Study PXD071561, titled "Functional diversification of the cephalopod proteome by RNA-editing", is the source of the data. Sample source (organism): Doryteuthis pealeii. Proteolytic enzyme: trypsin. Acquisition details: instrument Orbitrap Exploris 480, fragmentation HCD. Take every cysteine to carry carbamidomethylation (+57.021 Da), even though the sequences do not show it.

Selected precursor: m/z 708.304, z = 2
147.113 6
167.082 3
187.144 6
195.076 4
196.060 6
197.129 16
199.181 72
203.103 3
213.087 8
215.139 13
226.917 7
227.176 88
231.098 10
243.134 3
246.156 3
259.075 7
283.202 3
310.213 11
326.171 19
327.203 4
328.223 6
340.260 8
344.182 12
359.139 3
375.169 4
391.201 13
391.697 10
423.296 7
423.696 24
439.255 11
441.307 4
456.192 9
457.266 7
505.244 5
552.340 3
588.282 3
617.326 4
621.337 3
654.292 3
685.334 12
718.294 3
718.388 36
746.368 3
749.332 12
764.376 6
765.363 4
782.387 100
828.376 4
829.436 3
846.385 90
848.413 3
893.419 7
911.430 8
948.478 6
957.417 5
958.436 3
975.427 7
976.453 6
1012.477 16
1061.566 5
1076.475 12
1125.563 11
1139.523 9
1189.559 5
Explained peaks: 246.156: y2, 617.326: y5, 746.368: y6, 976.453: y8, 1139.523: y9, 213.087: b2-CH4SO, 259.075: b2-H2O
Call: EM(ox)YETELEEAR (probable, 90%)
Mods: oxidation on M2
Molecular formula: C58H90N14O25S
Theoretical neutral mass: 1414.5922 Da
Matched intensity: 5%
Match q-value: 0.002
Stretches of unproven order: E1-M2, E4-T5, L7-E9, A10-R11